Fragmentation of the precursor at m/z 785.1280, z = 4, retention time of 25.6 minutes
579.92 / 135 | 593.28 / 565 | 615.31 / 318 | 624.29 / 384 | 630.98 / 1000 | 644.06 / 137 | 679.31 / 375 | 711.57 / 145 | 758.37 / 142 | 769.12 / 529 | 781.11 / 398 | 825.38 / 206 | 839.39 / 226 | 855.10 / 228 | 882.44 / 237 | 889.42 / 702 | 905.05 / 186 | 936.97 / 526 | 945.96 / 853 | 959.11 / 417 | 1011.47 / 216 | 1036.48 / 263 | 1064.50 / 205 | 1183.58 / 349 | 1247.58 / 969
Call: LRPEGEEAEKEDEHKIPNGNSVM[+15.9949]VEER [0.90]
Modifications: oxidation on M23
Formula: C129H209N39O50S
Bonds covered: 8 of 26
Order not fixed by the main ion series: L1-A8, K10-H14, P17-N18, G19-N20, S21-V22, M23-R27
Fragment annotation:
- 679.31: y5
- 1036.48: y9
- 1247.58: y11
- 624.29: y11^2
- 882.44: b8
- 1011.47: b9
- 825.38: b14^2
- 889.42: b15^2
- 593.28: b15^3
- 945.96: b16^2
- 630.98: b16^3
- 758.37: b20^3
- 1183.58: y11-CH4SO
- 936.97: b16-H2O^2

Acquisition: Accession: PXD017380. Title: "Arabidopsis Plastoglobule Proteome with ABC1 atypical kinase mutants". The sample was sourced from Arabidopsis thaliana. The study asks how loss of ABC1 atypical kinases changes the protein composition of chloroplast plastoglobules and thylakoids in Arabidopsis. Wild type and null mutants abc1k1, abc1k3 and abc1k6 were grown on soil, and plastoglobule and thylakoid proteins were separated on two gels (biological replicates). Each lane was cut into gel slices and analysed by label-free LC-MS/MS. Recorded for this sample: strain: Col-0; time: 2.5 weeks growth; medium: soil, 16 hour photoperiod. Peptides were generated by digestion with trypsin. MS instrument: Q Exactive.